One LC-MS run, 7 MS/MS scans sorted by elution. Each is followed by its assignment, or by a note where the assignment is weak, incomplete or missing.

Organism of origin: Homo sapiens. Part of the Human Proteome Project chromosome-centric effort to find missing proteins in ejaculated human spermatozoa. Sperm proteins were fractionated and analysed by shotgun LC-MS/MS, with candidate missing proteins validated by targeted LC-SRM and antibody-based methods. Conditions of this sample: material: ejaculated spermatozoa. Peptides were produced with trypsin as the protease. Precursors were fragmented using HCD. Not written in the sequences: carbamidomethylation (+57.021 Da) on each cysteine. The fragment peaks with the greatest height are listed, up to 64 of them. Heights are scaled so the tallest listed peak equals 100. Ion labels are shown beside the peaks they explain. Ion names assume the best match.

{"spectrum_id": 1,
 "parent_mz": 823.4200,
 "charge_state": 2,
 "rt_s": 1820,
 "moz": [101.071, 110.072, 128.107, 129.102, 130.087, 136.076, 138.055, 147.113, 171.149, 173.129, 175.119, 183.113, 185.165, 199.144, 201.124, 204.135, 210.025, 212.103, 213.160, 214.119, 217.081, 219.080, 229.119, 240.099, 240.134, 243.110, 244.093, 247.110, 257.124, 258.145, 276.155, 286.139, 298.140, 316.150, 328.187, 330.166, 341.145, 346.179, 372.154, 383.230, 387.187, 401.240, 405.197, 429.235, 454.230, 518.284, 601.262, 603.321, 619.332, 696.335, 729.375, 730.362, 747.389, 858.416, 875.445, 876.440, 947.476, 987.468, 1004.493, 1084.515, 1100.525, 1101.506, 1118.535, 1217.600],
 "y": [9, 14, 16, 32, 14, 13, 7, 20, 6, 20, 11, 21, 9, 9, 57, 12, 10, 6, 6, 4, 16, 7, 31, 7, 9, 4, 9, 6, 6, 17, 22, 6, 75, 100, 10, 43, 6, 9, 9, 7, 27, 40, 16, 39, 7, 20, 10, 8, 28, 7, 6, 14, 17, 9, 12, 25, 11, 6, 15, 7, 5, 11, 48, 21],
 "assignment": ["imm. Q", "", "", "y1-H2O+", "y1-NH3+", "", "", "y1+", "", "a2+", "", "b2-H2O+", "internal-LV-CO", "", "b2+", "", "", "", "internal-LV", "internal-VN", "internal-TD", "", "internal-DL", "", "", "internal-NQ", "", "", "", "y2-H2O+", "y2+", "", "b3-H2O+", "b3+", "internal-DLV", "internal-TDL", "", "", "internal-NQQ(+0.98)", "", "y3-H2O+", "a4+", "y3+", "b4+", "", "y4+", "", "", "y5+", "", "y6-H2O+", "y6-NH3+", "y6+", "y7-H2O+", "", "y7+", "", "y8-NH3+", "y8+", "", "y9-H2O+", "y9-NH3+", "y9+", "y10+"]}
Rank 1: VTDLVNQQ(+0.98)QTLEEK
Confidence: moderate
Close rivals: VTDLVNQ(+0.98)QQTLEEK, very weak
The peaks do not settle the modification site.
Measured neutral mass: 1644.825 Da

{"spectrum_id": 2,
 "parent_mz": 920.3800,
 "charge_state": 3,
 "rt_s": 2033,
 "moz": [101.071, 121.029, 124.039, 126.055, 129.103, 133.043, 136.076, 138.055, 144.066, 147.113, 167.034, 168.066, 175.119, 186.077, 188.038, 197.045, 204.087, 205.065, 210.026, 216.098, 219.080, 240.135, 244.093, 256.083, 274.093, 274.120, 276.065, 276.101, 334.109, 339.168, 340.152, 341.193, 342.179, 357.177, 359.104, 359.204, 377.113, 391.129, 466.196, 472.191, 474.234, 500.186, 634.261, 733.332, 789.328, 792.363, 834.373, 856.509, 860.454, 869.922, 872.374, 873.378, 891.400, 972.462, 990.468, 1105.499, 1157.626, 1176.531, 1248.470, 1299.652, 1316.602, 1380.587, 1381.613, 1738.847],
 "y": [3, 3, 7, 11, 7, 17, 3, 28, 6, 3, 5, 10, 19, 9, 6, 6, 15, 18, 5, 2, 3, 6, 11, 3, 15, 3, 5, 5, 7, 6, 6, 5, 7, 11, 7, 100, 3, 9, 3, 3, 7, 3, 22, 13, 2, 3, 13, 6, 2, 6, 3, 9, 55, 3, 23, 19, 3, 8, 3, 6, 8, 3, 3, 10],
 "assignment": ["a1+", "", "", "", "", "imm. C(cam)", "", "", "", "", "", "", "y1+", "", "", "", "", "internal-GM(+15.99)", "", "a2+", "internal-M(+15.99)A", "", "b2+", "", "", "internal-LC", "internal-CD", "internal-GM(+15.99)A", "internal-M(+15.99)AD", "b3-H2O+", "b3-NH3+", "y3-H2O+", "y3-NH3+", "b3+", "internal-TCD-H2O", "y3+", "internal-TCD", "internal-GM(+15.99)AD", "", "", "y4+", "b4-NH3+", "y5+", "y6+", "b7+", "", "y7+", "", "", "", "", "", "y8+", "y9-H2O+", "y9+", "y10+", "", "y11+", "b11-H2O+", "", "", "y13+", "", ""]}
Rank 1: QDLCGSQTCDTLGM(+15.99)ADVGTVCDPSR
Confidence: very strong
Close rivals: n/a
Bonds covered: 14 of 24; Measured neutral mass: 2758.118 Da

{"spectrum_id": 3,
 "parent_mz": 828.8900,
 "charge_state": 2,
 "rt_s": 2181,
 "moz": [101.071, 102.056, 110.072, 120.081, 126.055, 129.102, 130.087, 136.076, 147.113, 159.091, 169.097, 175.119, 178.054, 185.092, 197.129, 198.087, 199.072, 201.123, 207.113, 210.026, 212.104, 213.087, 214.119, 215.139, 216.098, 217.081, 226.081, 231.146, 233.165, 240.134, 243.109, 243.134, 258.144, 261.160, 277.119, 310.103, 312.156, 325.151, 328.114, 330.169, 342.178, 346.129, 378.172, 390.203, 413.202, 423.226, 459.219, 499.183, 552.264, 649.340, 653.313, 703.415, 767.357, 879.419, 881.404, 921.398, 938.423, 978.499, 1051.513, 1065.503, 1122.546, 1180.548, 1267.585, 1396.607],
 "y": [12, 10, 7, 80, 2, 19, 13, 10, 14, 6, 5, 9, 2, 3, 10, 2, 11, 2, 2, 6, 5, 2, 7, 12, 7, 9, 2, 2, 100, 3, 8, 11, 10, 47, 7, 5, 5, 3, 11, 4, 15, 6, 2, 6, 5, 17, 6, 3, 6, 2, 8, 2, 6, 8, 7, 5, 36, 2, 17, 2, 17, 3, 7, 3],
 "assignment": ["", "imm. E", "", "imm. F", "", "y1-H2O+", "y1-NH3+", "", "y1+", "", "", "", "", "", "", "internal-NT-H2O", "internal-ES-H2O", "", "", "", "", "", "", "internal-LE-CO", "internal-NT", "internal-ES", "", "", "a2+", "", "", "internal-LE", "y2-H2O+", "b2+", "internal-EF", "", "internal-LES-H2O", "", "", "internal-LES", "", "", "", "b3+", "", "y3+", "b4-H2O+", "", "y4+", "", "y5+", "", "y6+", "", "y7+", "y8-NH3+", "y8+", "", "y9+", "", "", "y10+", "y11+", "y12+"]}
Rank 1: FLESEIGNNTEFEK
Confidence: very strong
Close rivals: n/a
Bonds covered: 11 of 13; Measured neutral mass: 1655.765 Da

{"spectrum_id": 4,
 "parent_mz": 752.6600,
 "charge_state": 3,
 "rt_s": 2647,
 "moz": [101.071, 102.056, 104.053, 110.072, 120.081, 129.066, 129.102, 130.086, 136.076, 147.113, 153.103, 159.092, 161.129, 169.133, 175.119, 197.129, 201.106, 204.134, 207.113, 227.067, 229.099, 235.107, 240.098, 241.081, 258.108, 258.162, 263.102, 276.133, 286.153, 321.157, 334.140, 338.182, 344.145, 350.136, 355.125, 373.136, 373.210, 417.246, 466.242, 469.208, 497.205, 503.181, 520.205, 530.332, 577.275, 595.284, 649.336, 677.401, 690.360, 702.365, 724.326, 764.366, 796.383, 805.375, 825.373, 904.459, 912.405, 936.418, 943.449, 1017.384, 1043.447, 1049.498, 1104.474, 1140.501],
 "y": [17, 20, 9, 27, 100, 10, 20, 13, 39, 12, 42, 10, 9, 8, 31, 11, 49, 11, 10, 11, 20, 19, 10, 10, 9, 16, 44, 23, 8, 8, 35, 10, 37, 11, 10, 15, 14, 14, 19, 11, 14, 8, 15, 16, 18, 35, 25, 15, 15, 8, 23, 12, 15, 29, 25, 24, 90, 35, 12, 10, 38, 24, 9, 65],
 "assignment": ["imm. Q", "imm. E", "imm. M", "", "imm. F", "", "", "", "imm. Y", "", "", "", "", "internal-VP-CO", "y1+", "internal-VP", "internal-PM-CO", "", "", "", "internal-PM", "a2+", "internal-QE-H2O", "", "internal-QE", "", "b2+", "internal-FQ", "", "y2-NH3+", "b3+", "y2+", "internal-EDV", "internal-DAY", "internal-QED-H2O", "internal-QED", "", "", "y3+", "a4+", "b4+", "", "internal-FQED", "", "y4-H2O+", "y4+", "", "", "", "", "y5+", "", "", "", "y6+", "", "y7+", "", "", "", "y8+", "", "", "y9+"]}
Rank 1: FDAYFQEDVPMSTEEQYR isolated at M+1
Confidence: strong
Close rivals: n/a
Bonds covered: 12 of 17; Measured neutral mass: 2254.958 Da (M+1 peak)

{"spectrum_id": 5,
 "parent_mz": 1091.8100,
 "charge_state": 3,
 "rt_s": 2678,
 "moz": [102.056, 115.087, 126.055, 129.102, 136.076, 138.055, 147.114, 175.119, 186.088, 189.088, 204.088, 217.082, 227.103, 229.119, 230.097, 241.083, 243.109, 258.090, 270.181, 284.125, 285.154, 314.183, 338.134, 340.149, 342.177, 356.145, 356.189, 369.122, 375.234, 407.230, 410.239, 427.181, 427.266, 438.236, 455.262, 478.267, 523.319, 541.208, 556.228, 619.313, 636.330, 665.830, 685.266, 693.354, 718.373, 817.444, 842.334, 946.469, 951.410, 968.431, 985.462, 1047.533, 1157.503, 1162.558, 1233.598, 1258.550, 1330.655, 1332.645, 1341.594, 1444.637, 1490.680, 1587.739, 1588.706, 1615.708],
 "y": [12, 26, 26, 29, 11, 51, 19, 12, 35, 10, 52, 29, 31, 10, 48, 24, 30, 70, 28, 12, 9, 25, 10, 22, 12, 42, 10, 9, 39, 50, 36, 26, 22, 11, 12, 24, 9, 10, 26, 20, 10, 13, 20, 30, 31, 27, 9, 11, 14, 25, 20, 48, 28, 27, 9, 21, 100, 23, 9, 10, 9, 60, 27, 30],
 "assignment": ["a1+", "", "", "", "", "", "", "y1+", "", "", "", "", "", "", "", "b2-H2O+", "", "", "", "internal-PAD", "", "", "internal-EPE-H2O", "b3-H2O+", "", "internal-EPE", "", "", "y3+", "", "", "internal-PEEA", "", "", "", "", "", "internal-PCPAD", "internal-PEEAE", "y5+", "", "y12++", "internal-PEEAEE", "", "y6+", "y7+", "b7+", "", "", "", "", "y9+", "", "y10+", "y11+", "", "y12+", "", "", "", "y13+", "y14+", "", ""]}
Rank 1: EEVEPEEAEEGISEQ(+0.98)PCPADTEVVEDSLR
Confidence: weak
Close rivals: EEVEPEEAEEGISEQPCPADTEVVEDSLR isolated at M+1, very weak
The extra dalton could be deamidation or an isotope peak.
Measured neutral mass: 3272.408 Da

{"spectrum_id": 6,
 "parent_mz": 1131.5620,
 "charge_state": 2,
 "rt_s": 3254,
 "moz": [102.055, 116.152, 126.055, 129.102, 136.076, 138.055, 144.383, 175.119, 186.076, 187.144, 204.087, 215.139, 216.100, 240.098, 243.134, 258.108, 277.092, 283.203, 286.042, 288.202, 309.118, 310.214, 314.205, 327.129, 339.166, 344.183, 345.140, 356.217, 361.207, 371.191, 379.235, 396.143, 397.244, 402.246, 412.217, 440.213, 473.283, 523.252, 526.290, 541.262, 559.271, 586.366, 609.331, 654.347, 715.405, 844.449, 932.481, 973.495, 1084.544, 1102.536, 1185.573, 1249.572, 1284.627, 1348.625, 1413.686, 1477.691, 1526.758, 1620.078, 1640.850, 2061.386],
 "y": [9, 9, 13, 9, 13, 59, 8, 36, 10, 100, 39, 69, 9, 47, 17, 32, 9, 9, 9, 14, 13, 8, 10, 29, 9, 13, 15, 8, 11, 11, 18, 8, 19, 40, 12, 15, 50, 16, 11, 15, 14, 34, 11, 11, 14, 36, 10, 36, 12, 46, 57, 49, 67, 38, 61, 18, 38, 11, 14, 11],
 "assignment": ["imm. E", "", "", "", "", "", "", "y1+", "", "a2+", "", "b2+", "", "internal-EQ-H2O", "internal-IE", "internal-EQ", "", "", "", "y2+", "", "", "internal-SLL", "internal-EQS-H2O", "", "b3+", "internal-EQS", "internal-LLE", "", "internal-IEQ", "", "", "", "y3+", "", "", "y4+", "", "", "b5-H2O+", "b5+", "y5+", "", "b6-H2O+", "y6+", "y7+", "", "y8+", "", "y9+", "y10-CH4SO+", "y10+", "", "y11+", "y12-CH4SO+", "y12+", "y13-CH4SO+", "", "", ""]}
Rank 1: TIEQSLLEVM(+15.99)EEEELANLR
Confidence: very strong
Close rivals: n/a
Bonds covered: 15 of 18; Measured neutral mass: 2261.109 Da

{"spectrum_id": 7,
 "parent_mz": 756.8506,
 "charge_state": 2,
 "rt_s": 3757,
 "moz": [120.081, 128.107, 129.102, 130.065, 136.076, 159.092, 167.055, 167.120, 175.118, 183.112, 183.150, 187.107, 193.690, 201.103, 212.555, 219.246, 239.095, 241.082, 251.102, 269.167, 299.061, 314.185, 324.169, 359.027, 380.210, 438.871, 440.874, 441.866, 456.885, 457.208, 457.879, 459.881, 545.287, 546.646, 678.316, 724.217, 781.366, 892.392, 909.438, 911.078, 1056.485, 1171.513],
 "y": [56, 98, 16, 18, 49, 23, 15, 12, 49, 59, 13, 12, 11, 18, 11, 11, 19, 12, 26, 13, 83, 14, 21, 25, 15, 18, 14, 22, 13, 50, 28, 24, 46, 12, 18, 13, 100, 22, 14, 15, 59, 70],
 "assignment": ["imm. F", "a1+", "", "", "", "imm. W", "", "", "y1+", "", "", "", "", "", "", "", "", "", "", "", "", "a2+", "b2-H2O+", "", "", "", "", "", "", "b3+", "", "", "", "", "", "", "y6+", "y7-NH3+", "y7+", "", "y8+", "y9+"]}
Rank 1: (+42.01)-LWDFQGFECIR
Confidence: very strong
Close rivals: n/a
Bonds covered: 5 of 10; Measured neutral mass: 1511.687 Da